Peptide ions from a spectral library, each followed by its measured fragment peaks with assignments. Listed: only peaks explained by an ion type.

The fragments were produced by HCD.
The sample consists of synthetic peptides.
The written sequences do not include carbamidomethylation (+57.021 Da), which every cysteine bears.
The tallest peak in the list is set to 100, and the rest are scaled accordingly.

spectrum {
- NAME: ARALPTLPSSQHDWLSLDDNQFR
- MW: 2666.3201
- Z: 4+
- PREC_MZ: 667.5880
110.071: 44 <imm(H)>; 120.081: 54 <imm(F)>; 159.092: 23 <imm(W)>; 173.129: 25 <internal-LS-CO>; 175.119: 34 <y1>; 201.124: 25 <internal-LS>; 215.139: 16 <internal-TL>; 253.092: 17 <internal-HD>
322.187: 15 <y2>; 412.266: 49 <b4>; 450.245: 17 <y3>; 564.289: 60 <y4>; 582.374: 28 <a6>; 592.356: 88 <b6-H2O>; 610.368: 100 <b6>; 652.264: 49 <internal-PSSQHD>
679.316: 63 <y5>; 687.862: 51 <b13 2+>; 695.458: 63 <a7>; 723.452: 71 <b7>; 794.340: 85 <y6>; 907.422: 29 <y7>; 994.458: 77 <y8>; 1107.544: 16 <y9>
1293.618: 21 <y10>
}
Chance of being right: 99%

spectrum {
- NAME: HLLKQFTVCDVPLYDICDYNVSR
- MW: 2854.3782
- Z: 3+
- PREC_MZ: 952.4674
110.071: 70 <imm(H)>; 120.080: 35 <imm(F)>; 136.075: 37 <imm(Y)>; 175.119: 40 <y1>; 183.149: 86 <internal-PL-CO>; 211.144: 62 <internal-PL>; 223.155: 41 <a2>; 251.150: 53 <b2>
276.063: 42 <internal-CD>; 364.236: 28 <b3>; 375.134: 31 <internal-VCD>; 489.235: 42 <internal-PLYD>; 621.820: 49 <b10 2+>; 638.324: 92 <y5>; 753.348: 30 <y6>; 913.385: 93 <y7>
1026.478: 71 <y8>; 1141.476: 71 <y9>; 1304.555: 82 <y10>; 1514.686: 100 <y12>
}
Chance of being right: 99%

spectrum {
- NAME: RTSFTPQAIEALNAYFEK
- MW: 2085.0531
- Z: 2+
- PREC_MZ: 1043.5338
129.103: 7 <y1-H2O>; 423.226: 17 <y3>; 593.308: 10 <b5>; 715.378: 10 <b13 2+>; 750.893: 36 <b14 2+>; 771.366: 12 <y6>; 818.417: 8 <b7>; 832.428: 8 <b15 2+>
955.487: 10 <y8>; 970.480: 18 <b17 2+>; 1002.536: 11 <b9>; 1034.518: 100 <p-H2O 2+>; 1084.549: 12 <y9>; 1131.576: 14 <b10>; 1315.708: 12 <b12>; 1500.766: 8 <b14>
1663.856: 10 <b15>; 1810.941: 17 <b16>
}
Chance of being right: 99%